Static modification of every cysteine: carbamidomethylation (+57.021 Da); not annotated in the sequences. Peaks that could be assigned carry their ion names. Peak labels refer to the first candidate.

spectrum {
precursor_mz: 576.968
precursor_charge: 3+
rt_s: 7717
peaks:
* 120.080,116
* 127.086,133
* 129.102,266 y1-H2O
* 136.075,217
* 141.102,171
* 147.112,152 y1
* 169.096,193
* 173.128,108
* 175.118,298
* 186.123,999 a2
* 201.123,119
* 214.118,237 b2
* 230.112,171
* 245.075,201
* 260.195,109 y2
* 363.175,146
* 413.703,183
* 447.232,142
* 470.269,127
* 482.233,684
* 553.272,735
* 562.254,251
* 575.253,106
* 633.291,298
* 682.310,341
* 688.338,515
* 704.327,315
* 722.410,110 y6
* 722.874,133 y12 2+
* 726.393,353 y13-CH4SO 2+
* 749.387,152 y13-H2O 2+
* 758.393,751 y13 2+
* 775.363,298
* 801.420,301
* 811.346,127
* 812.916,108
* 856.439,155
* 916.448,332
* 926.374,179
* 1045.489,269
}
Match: NVATDHQQLTM[+15.9949]TILK (85%)
PTMs: oxidation on M11
Matched intensity: 31%
Measured neutral mass: 1727.882 Da
Termini: one end was not made by the enzyme
Residues whose order the peaks leave open: N1-V2, T4-L9, T10-I13

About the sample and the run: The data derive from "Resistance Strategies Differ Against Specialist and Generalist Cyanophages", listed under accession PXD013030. Sample conditions: organism: Synechococcus; treatment: cyanophage infection. The peptides come from proteins digested with trypsin. Mass spectrometer: Q Exactive. Fragmentation method: HCD.